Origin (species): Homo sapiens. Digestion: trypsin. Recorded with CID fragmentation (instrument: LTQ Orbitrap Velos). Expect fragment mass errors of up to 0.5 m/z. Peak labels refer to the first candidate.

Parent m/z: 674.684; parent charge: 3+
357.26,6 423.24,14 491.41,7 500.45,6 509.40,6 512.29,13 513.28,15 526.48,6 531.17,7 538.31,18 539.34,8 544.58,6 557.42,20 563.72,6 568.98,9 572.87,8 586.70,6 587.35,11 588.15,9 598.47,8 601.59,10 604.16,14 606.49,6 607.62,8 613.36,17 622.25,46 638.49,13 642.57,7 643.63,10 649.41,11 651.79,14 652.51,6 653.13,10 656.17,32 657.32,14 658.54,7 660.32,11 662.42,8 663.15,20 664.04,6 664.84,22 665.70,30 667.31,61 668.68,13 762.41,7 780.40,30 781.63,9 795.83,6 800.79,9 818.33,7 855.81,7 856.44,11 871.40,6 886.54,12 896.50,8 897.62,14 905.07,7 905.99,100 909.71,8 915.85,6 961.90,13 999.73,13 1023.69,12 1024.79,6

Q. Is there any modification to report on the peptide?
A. Nope.

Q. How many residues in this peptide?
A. The peptide has 17 residues.

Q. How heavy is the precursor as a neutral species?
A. Neutral mass = 3 × (m/z − 1.00728) = 2021.030 Da.

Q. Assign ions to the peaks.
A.
* 423.24 = y3
* 538.31 = y4
* 667.31 = y5
* 780.40 = y6
* 512.29 = y8++
* 568.98 = y9++
* 604.16 = y15+++
* 886.54 = b8
* 999.73 = b9
* 500.45 = b9++
* 557.42 = b10++
* 622.25 = b11++
* 800.79 = b14++
* 762.41 = y6-H2O
* 896.50 = y15-H2O++
* 668.68 = prec-H2O+++
* 539.34 = y4 isotope

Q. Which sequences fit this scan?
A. LVVEKDTTINEIEDTFR
Match confidence: 0.99

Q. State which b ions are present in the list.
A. b8, b9, b10, b11 and b14.

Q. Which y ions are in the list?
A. y3, y4, y5, y6, y8, y9 and y15.